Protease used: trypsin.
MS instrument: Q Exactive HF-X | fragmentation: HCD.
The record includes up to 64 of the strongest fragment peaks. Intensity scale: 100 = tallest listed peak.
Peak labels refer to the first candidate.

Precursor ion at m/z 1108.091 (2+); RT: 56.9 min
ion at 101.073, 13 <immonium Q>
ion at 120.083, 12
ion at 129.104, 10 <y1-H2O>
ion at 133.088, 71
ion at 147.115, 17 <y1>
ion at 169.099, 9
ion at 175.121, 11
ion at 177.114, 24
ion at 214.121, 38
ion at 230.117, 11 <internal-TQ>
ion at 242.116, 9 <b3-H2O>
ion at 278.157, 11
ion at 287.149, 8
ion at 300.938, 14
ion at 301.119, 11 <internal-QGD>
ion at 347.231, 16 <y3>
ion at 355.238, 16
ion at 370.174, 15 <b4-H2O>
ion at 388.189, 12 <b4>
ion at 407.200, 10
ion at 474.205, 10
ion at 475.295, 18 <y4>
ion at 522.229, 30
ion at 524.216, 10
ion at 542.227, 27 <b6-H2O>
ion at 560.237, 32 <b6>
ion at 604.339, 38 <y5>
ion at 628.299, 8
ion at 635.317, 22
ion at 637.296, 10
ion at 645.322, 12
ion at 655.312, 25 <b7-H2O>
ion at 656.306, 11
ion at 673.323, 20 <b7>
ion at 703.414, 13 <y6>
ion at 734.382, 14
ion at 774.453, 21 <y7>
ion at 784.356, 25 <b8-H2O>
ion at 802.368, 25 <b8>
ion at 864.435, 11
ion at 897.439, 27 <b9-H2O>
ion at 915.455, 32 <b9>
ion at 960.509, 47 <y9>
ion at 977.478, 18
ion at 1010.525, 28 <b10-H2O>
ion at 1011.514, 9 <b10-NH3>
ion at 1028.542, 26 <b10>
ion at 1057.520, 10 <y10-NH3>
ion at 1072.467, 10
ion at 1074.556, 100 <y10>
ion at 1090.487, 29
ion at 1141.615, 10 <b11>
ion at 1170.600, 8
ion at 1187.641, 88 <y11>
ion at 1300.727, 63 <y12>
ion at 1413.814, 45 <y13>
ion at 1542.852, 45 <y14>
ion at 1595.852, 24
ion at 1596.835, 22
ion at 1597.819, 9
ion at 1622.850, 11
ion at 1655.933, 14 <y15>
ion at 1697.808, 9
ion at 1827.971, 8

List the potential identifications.
TGTQGDIELLINGEAVEQTVK [0.99]